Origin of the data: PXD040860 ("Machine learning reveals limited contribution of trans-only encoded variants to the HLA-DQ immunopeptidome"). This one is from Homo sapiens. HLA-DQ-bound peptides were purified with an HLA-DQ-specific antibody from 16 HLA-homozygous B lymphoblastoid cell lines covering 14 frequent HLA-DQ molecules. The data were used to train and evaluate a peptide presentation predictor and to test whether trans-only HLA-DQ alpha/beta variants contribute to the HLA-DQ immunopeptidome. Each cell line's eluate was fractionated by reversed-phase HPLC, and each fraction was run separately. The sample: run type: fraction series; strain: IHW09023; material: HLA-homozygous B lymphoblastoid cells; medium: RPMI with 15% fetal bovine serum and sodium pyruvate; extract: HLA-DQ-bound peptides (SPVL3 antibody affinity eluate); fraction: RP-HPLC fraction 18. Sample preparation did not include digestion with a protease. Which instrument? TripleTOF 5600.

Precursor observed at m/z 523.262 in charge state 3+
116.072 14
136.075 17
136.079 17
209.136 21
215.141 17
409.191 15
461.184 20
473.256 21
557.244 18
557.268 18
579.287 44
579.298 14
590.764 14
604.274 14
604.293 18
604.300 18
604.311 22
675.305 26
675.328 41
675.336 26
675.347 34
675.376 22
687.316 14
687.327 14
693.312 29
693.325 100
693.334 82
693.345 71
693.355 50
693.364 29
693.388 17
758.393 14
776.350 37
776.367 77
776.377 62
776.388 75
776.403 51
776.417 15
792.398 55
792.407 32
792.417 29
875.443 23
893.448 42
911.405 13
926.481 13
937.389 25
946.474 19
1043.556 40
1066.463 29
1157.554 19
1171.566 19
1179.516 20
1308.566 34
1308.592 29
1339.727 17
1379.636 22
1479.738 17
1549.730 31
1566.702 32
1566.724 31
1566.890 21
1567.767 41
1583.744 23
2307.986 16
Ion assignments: 604.293 y6, 675.328 y7, 776.377 y8, 875.443 y9, 579.287 b6, 693.334 b7, 792.398 b8, 893.448 b9, 604.311 b12 2+, 1379.636 b14, 946.474 b10-H2O, 209.136 a2, 1567.767 precursor
Sequence: HVGDLGNVTADKDGVA, probability 99%
Mods: none
Formula: C65H106N20O25
Backbone bonds with an ion: 7 of 15
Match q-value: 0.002
Source protein: Superoxide dismutase [Cu-Zn] (SOD1, P00441)
Residues: 81-96
Protein's organism: Homo sapiens
Precursor neutral mass: 1566.764 Da
Order not fixed by the main ion series: H1-G6, D11-K12, D13-G14, V15-A16